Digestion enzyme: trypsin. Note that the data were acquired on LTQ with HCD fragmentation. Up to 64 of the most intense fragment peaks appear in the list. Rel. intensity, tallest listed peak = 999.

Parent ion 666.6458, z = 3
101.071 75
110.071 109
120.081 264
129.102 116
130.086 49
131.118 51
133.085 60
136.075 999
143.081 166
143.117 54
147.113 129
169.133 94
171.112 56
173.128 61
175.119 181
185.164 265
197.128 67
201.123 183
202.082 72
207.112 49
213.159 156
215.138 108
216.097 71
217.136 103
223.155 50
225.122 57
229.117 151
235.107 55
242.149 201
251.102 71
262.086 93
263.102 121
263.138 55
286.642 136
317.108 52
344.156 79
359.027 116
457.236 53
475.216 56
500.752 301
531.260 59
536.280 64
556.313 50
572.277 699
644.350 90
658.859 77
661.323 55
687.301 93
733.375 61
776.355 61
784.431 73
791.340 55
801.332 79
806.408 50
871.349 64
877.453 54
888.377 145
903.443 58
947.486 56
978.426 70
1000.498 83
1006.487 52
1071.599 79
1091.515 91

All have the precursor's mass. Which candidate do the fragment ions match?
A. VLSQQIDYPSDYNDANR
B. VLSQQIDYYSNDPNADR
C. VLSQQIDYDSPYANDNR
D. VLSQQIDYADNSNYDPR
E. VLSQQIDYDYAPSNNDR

Choice B (VLSQQIDYYSNDPNADR).

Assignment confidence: confident, 99%
Fragment assignments: [(136.075, "immonium Y"), (572.277, "y5+"), (185.164, "a2+"), (175.119, "y1+"), (213.159, "b2+"), (888.377, "y8+"), (286.642, "y5++"), (687.301, "y6+"), (344.156, "y6++"), (101.071, "immonium Q"), (871.349, "y8-NH3+"), (947.486, "b8+"), (457.236, "internal LSQQ"), (317.108, "internal SND"), (556.313, "b5+")]